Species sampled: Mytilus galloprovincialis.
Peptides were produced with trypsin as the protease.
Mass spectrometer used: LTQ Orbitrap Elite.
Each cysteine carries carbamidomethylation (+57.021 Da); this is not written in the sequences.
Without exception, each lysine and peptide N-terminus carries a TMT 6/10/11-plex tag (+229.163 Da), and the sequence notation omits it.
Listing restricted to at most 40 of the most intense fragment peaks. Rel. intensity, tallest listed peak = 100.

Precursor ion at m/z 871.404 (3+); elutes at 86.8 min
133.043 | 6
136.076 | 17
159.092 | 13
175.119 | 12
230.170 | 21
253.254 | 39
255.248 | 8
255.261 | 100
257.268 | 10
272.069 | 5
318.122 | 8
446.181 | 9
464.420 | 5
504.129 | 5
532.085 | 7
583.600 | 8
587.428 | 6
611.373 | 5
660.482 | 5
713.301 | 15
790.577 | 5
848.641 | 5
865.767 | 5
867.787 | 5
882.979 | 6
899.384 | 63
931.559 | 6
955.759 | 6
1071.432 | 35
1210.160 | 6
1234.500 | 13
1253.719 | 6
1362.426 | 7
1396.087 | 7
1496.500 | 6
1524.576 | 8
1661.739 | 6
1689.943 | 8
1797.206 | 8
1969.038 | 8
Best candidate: KTENTGCEYGDWSYQCR, probability 0.90
Mods: only the fixed ones
Molecular formula: C105[13C]8H168N28[15N]2O37S2
Theoretical neutral mass: 2611.1837 Da
Matched intensity: 44%
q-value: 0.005
Species: Mytilus galloprovincialis
Neutral mass: 2611.190 Da
Assigned peaks:
133.043 | 6 [C(cam) immonium]
136.076 | 17 [Y immonium]
159.092 | 13 [W immonium]
175.119 | 12 [y1]
230.170 | 21 [intact tag]
253.254 | 39 [none]
255.248 | 8 [none]
255.261 | 100 [none]
257.268 | 10 [none]
272.069 | 5 [none]
318.122 | 8 [y2-17]
446.181 | 9 [y3-17]
464.420 | 5 [none]
504.129 | 5 [none]
532.085 | 7 [none]
583.600 | 8 [none]
587.428 | 6 [b1]
611.373 | 5 [none]
660.482 | 5 [a2]
713.301 | 15 [y5]
790.577 | 5 [none]
848.641 | 5 [none]
865.767 | 5 [none]
867.787 | 5 [none]
882.979 | 6 [none]
899.384 | 63 [y6]
931.559 | 6 [b4]
955.759 | 6 [none]
1071.432 | 35 [y8]
1210.160 | 6 [none]
1234.500 | 13 [y9]
1253.719 | 6 [none]
1362.426 | 7 [none]
1396.087 | 7 [none]
1496.500 | 6 [none]
1524.576 | 8 [none]
1661.739 | 6 [none]
1689.943 | 8 [none]
1797.206 | 8 [none]
1969.038 | 8 [none]